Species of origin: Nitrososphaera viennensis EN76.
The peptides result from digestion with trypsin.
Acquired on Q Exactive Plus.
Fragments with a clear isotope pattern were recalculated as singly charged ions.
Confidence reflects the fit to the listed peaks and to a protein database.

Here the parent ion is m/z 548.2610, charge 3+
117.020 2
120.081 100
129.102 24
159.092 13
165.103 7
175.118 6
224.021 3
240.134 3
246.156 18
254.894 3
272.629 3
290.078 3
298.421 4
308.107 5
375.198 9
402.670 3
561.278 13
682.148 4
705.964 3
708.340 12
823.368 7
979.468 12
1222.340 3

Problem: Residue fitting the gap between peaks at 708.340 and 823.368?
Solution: Subtraction gives 115.028, which matches the residue mass of aspartate (D) (115.027).

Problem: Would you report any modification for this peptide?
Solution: Yes; carbamidomethylation on C2.

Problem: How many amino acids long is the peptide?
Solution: It has 13 residues.

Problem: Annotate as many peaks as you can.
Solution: 175.118: y1; 246.156: y2; 375.198: y3; 561.278: y4; 708.340: y5; 823.368: y6; 979.468: y8; 308.107: b2; 272.629: y4-NH3++; 290.078: internal C[Carbamidomethyl]E; 120.081: immonium F; 159.092: immonium W

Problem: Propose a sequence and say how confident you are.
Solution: FC[Carbamidomethyl]EKVGVDFWEAR, 99%

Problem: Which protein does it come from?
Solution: UDP-N-acetyl-D-mannosamine dehydrogenase (NVIE_027330, A0A060HPE7), residues 252 to 264.